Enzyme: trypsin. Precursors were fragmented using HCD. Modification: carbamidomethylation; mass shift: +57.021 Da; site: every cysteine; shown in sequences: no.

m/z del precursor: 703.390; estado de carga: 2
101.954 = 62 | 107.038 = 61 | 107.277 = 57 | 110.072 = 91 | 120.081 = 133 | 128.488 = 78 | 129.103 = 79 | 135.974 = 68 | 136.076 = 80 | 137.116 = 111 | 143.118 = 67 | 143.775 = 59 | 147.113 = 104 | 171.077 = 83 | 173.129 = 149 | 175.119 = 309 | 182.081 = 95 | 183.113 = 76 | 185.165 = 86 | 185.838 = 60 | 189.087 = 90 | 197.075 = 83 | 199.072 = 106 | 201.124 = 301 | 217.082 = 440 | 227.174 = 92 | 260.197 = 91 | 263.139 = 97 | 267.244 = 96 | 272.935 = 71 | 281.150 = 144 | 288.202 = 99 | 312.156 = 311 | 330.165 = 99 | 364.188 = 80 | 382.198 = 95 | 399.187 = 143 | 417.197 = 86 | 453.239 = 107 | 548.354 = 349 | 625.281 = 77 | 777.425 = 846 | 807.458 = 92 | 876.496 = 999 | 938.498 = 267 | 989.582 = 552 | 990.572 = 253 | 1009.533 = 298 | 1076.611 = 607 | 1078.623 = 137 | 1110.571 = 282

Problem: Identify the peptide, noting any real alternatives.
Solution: N[Deamidated]TLSLVNDFIIR (confident, 99%)

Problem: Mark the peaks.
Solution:
mz,ion
120.081,F immonium
173.129,LS-CO internal
175.119,y1+
183.113,LS-H2O internal
189.087,a2+
199.072,b2-H2O+
201.124,LS internal
217.082,b2+
227.174,II internal
288.202,y2+
312.156,b3-H2O+
330.165,b3+
399.187,b4-H2O+
417.197,b4+
548.354,y4+
777.425,y6+
876.496,y7+
989.582,y8+
1076.611,y9+

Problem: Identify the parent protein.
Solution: Pancreatic secretory granule membrane major glycoprotein GP2 (GP2, P55259), residues 299 to 310.

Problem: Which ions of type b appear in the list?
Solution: b2, b3 and b4.

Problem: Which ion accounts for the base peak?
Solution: m/z: 876.496 | Ion: y7+ | Description: the last 7 residues (VNDFIIR), charge 1+